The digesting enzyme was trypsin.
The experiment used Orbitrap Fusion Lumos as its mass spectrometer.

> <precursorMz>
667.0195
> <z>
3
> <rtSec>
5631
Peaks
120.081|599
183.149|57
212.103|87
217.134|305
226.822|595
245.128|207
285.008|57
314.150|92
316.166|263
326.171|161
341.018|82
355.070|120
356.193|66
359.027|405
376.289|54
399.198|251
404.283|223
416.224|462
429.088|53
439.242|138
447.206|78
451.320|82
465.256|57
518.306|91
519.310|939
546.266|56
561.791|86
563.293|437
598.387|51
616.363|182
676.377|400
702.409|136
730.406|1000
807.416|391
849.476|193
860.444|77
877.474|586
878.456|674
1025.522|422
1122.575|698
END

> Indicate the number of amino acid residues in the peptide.
Peptide length = 15 residues.

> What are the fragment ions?
Imm-F (120.081), internal PN (212.103), internal FP-CO (217.134), internal FP (245.128), internal PFA (316.166), a1 (376.289), y4-NH3 (399.198), b1 (404.283), y4 (416.224), internal PFAM (447.206), b2 (519.310), y5-NH3 (546.266), y10++ (561.791), y5 (563.293), b3 (616.363), y6 (676.377), a4 (702.409), b4 (730.406), y7 (807.416), a5 (849.476), b5-NH3 (860.444), b5 (877.474), y8 (878.456), y9 (1025.522), y10 (1122.575)

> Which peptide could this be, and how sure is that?
[TMTpro]-VDPNFPFAMLFPGSR
Match confidence: near certain